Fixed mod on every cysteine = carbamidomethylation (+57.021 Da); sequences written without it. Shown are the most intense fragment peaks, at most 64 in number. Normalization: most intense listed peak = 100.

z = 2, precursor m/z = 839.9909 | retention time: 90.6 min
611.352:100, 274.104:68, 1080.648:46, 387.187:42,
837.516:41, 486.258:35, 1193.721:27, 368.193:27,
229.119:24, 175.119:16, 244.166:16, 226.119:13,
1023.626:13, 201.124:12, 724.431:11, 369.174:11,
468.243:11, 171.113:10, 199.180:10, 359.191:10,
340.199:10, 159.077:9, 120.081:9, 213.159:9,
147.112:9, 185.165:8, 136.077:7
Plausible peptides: {"SADLVIGSVLIPGAAAPK": "99%"}
Chemical formula: C76H131N19O23
Calculated mass: 1677.9665 Da
Precursor mass error: +0.4 ppm
Cleavages seen: 11 of 17
Observed mass: 1677.967 Da
Order not fixed by the main ion series: S1-A2, S8-V9, P12-A16
Ions assigned: y1 at 147.112; y2 at 244.166; y7 at 611.352; y8 at 724.431; y9 at 837.516; y11 at 1023.626; y12 at 1080.648; y13 at 1193.721; b2 at 159.077; b3 at 274.104; b4 at 387.187; b5 at 486.258; b4-H2O at 369.174; b5-H2O at 468.243; a4 at 359.191; int IG at 171.113; int LV-CO at 185.165; int DL-CO at 201.124; int LV at 213.159; int PGA at 226.119; int DL at 229.119; int PGAAA at 368.193

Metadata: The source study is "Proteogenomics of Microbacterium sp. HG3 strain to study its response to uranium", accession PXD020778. The sample under study is from Microbacterium sp. Sample details: strain: HG3. Digestion was done with trypsin. The data come from Q Exactive HF.